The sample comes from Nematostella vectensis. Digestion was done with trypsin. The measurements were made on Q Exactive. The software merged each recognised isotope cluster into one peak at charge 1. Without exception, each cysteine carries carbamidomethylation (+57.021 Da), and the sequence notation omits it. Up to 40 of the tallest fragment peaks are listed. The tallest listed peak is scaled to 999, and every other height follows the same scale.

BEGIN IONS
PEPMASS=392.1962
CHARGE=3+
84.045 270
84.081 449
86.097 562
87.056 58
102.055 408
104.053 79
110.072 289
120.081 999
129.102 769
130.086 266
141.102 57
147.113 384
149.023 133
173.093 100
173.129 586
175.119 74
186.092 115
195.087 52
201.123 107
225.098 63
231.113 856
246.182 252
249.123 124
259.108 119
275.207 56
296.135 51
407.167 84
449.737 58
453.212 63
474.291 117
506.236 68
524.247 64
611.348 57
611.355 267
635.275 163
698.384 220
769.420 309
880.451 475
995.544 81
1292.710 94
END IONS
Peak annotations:
y1: 147.11
y2: 246.18
y4: 474.29
y5: 611.35
y6: 698.38
y7: 769.42
y8^2: 449.74
y1-H2O: 129.10
y1-NH3: 130.09
y8-H2O: 880.45
b2-H2O: 259.11
a1: 102.06
a2: 249.12
internal SH: 225.10
internal ASH: 296.14
internal SHVE: 453.21
E-H2O immonium: 84.05
K-NH3 immonium: 84.08
H immonium: 110.07
F immonium: 120.08
Possible sequences: {"EFEASHVEVK": "99%"}
Elemental formula: C52H79N13O18
Share of listed intensity explained: 61%
Bond coverage: 7 of 9
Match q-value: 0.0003
From protein: BolA-like protein 2 (NEMVEDRAFT_v1g237640, A7T105)
Species: Nematostella vectensis